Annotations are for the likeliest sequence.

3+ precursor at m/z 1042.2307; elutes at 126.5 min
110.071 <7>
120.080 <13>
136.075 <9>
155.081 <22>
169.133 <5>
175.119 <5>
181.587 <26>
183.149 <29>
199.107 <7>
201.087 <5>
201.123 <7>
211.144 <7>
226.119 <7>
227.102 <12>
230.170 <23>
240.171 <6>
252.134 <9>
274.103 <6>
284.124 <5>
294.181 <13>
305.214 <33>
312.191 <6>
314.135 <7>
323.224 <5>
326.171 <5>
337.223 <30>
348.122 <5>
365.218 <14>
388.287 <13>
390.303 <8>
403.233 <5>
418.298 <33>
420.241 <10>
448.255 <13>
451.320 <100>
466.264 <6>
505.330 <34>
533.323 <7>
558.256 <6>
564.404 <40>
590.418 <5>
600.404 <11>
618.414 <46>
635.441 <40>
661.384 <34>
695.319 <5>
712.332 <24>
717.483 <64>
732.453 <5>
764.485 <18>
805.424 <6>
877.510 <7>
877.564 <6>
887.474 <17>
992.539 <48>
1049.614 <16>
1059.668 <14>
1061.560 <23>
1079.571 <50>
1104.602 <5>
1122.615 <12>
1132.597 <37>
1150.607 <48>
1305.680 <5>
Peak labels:
451.320  y1 +K[+304.2071]
564.404  y2 +L
635.441  y3 +A
764.485  y4 +E
877.564  y5 +L
1049.614  y7 +GD
418.298  b1 +[+304.2071]-L
505.330  b2 +S
618.414  b3 +L
717.483  b4 +V
877.510  b5 +C[+57.0215]
992.539  b6 +D
1079.571  b7 +S
1150.607  b8 +A
600.404  b3-H2O
1061.560  b7-H2O
1132.597  b8-H2O
390.303  a1
590.418  a3
1122.615  a8
155.081  internal PG
183.149  internal PI-CO
201.087  internal EA
201.123  internal SL
211.144  internal PI
226.119  internal APG
252.134  internal PGP
274.103  internal DSA
294.181  internal PIT-H2O
312.191  internal PIT
348.122  internal TMD
365.218  internal PGPI
466.264  internal PGPIT
558.256  internal PITMD
305.214  whole tag
Best match: [+304.2071]-LSLVC[+57.0215]DSAPGPITMDLTGDLEALK[+304.2071]
Confidence: 99%
Competing matches: nothing close
Calculated monoisotopic mass: 3123.6693 Da
Matched intensity: 71%
Bond coverage: 14 of 23
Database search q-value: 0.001
Source protein: Rho GDP-dissociation inhibitor 2 (Arhgdib, Q61599)
Location: 71-94
Neutral mass: 3123.670 Da

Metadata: The sample comes from Mus musculus. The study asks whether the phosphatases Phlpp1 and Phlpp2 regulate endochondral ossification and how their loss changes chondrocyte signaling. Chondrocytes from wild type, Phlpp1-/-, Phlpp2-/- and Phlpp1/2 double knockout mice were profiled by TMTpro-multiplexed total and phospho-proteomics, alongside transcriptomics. Sample details: material: chondrocytes; extract: total protein (unenriched); fraction: 07. The sample was digested using trypsin. The experiment used Orbitrap Fusion Lumos as its mass spectrometer.